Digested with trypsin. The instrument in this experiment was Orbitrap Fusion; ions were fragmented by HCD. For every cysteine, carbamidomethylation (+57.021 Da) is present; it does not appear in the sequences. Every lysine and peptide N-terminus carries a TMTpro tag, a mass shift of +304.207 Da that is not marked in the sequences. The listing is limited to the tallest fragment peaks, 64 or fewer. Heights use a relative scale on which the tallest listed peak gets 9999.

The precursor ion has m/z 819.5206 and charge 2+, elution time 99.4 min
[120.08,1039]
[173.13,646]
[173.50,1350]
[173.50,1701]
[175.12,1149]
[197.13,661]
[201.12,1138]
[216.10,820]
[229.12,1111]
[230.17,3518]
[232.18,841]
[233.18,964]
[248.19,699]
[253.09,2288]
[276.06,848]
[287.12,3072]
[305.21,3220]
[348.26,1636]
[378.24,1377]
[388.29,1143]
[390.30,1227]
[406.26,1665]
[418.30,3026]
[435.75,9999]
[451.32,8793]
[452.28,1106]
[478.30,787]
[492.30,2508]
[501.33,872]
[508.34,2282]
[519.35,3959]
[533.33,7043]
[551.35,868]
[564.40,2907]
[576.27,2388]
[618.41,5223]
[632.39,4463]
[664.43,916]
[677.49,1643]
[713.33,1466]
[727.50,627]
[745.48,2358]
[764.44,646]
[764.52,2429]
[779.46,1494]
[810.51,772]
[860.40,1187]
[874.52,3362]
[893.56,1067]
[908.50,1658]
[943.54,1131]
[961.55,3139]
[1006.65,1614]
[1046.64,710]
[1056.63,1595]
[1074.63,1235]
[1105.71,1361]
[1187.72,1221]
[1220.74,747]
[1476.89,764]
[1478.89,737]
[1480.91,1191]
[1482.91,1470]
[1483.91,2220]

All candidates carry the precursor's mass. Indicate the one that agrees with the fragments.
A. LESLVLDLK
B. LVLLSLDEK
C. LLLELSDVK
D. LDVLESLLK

Best fit: D

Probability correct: 0.99
Assigned peaks: 173.13: internal-SL-CO | 201.12: internal-SL | 305.21: intact tag | 390.30: a1 | 418.30: b1 | 451.32: y1 | 533.33: b2 | 564.40: y2 | 632.39: b3 | 677.49: y3 | 745.48: b4 | 764.52: y4 | 810.51: prec-H2O^2 | 874.52: b5 | 893.56: y5 | 943.54: b6-H2O | 961.55: b6 | 1006.65: y6 | 1046.64: a7 | 1056.63: b7-H2O | 1074.63: b7 | 1105.71: y7 | 1187.72: b8 | 1220.74: y8